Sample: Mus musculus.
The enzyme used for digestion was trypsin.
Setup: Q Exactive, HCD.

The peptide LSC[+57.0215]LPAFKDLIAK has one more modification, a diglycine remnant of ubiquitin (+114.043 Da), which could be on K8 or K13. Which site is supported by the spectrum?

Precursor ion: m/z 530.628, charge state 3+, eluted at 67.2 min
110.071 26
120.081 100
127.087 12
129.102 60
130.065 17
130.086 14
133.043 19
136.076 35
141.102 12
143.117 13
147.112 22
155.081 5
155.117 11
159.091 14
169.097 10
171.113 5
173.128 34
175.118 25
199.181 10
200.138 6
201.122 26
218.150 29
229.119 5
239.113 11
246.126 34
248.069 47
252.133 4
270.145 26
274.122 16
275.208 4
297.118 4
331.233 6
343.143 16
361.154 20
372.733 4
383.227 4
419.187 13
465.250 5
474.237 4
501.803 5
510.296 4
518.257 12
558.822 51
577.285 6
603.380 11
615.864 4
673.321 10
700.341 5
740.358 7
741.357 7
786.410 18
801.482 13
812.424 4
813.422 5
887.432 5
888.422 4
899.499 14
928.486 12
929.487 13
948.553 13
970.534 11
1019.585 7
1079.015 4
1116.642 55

Ion evidence (y1 at 147.112, y2 at 218.150 and y3 at 331.233) fits K8, not K13. Position of the modification: K8. Written out: LSC[+57.0215]LPAFK[+114.0429]DLIAK.

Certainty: very strong
Peak identities: 120.081 is imm F; 129.102 is y1-H2O; 1116.642 is y9; 558.822 is y9²⁺; 248.069 is int. SC[+57.0215]; 173.128 is a2; 246.126 is int. C[+57.0215]L-CO; 218.150 is y2; 201.122 is b2; 147.112 is y1; 361.154 is b3; 133.043 is imm C(cam); 786.410 is int. PAFK[+114.0429]DL; 343.143 is b3-H2O; 274.122 is int. C[+57.0215]L; 130.086 is y1-NH3; 948.553 is y7; 801.482 is y6; 141.102 is int. PA-CO; 169.097 is int. PA; 1019.585 is y8; 331.233 is y3; 200.138 is y2-H2O; 229.119 is int. DL; 510.296 is y8²⁺; 474.237 is b4